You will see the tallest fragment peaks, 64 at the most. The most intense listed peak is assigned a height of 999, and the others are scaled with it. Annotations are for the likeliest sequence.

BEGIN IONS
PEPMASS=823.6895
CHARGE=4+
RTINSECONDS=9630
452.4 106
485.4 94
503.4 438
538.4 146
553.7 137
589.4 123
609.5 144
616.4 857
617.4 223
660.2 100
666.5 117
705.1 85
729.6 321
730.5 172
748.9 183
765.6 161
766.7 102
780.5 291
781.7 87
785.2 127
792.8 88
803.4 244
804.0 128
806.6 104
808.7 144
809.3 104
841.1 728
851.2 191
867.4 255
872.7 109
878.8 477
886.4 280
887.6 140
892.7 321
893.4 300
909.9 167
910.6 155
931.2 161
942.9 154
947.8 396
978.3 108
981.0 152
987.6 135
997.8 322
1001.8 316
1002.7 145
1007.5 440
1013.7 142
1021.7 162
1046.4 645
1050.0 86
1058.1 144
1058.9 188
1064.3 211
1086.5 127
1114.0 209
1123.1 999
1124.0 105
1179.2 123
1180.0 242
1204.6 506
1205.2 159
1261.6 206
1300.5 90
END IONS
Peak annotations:
503.4 → y4
616.4 → y5 +L
729.6 → y6 +L
892.7 → y7 +Y
1021.7 → y8 +E
886.4 → y15++
942.9 → y16++ +L
1007.5 → y17++ +E
947.8 → y25+++
1046.4 → y28+++ +PVV
452.4 → b4
765.6 → b7 +LEA
485.4 → y4-H2O
617.4 → y5 isotope
730.5 → y6 isotope
766.7 → b7 isotope
Leading candidate: [Carbamyl]-IPVVLEAGDQTIELAGLHEELEYLLENIK (doubtful)

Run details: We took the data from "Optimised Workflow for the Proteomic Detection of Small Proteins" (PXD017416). Sample organism: Bacillus subtilis subsp. subtilis str. 168. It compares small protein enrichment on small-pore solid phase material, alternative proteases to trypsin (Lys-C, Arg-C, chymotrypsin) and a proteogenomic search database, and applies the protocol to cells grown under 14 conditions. The sample: strain: 168 trp+; material: cells; extract: Lys-C digest; method: LTQ Orbitrap Elite, CID. Proteolysis was carried out with trypsin. Fragmentation | CID. Fragments were measured at unit resolution, so match them within 0.5 m/z.